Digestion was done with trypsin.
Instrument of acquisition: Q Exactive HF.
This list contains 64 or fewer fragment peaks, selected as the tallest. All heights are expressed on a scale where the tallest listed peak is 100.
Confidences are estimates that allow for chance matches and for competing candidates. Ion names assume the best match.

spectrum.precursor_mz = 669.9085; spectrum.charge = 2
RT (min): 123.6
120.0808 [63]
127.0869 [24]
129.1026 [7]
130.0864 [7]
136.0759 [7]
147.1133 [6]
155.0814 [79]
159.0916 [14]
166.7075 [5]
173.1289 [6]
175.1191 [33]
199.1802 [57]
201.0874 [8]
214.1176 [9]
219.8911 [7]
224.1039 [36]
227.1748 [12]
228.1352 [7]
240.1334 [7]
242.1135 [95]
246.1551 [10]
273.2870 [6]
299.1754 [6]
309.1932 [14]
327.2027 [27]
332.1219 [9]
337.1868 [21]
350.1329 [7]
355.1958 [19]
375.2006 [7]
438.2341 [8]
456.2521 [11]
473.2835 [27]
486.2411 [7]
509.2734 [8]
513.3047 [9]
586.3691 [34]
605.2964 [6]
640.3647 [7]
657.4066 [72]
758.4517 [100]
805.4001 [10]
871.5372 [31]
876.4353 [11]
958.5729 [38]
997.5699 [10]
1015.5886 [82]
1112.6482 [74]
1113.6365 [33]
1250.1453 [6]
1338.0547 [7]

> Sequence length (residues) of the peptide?
It has 13 residues.

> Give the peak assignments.
127.0869 = int. PG-CO; 155.0814 = int. PG; 175.1191 = y1; 199.1802 = a2; 224.1039 = int. PGS-H2O; 227.1748 = b2; 228.1352 = int. LN; 242.1135 = int. PGS; 246.1551 = y2; 355.1958 = int. LPGS; 456.2521 = y4-NH3; 473.2835 = y4; 586.3691 = y5; 657.4066 = y6; 758.4517 = y7; 871.5372 = y8; 958.5729 = y9; 997.5699 = y10-H2O; 1015.5886 = y10; 1112.6482 = y11

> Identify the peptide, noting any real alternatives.
ILPGSLTALNLAR (confidence 99%)

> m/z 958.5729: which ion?
Ion: y9. m/z: 958.5729. Corresponds to the last 9 residues (SLTALNLAR), charge 1+.